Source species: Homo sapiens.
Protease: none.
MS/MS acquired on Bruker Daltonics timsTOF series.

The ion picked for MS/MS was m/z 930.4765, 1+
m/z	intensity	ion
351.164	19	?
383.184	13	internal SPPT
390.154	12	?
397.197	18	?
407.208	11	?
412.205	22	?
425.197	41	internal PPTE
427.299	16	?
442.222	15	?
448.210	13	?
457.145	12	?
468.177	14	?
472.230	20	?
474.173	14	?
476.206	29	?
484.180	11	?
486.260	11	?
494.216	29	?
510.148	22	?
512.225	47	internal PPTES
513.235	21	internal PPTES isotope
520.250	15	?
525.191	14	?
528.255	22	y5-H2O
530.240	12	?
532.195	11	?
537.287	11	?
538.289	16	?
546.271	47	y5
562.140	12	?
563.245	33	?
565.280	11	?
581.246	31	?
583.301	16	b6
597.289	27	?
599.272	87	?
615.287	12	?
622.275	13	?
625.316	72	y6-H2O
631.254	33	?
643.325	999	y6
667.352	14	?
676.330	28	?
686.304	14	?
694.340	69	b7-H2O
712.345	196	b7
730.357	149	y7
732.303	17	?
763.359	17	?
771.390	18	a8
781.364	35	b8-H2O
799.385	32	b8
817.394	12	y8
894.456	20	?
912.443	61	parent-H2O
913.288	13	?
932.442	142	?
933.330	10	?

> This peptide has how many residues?
The peptide has 9 residues.

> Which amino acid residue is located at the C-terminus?
That is leucine or isoleucine (L/I).

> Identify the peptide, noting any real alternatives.
1. LSSPPTESL [99%]